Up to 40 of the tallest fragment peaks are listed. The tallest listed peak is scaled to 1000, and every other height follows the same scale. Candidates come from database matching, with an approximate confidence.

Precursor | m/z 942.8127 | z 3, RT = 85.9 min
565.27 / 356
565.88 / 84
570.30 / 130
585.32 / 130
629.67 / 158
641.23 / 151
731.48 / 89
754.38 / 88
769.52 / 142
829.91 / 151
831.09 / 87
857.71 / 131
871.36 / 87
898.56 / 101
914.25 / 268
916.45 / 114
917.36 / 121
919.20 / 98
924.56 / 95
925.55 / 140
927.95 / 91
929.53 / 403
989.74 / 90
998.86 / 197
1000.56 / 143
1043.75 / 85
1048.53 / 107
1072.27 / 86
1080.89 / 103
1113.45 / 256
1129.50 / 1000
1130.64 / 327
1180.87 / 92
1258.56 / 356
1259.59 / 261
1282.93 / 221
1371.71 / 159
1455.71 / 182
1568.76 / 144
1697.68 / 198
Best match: DFPEIEVVAINDLLEPDYLAYM(+15.99)LK, near certain, 99%
Modified residues: oxidation on M22
Calculated monoisotopic mass: 2825.4085 Da
Precursor error: +2.7 ppm
Explained intensity: 75%
Backbone bonds with an ion: 13 of 23
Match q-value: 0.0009
Order not fixed by the main ion series: D1-F2, P3-E6, N11-L13, P16-D17, Y21-K24
Ion assignments:
565.27 / 356 y9 2+
565.88 / 84 none
570.30 / 130 y4
585.32 / 130 none
629.67 / 158 y10 2+
641.23 / 151 y5
731.48 / 89 b6
754.38 / 88 y6
769.52 / 142 none
829.91 / 151 none
831.09 / 87 none
857.71 / 131 y14 2+
871.36 / 87 none
898.56 / 101 none
914.25 / 268 y15 2+
916.45 / 114 none
917.36 / 121 y7
919.20 / 98 none
924.56 / 95 none
925.55 / 140 none
927.95 / 91 none
929.53 / 403 b8
989.74 / 90 none
998.86 / 197 y17 2+
1000.56 / 143 b9
1043.75 / 85 none
1048.53 / 107 y18 2+
1072.27 / 86 none
1080.89 / 103 none
1113.45 / 256 b10
1129.50 / 1000 y9
1130.64 / 327 y9 13C
1180.87 / 92 none
1258.56 / 356 y10
1259.59 / 261 y10 13C
1282.93 / 221 y22 2+
1371.71 / 159 y11
1455.71 / 182 b13
1568.76 / 144 b14
1697.68 / 198 b15

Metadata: The peptides result from digestion with trypsin. Instrument: LTQ Orbitrap Elite; fragmentation: CID. Expect fragment mass errors of up to 0.5 m/z.